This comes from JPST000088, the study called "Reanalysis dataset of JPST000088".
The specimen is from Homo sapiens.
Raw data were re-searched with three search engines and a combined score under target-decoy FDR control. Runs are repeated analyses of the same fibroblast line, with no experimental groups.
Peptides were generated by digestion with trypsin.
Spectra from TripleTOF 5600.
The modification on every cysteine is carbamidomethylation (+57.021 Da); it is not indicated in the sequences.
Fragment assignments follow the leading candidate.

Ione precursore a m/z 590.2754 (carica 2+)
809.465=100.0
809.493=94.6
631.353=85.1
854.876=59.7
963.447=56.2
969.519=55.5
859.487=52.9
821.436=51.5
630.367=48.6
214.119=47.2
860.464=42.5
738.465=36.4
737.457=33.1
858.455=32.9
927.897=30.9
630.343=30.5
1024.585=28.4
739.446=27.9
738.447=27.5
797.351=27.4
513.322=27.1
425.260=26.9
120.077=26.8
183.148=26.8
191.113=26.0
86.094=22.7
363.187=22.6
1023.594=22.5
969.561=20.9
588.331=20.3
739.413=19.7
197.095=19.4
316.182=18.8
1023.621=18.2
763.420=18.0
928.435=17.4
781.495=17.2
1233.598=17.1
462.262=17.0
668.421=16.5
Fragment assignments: none
Candidate sequences: no reliable match
Precursor neutral mass: 1178.536 Da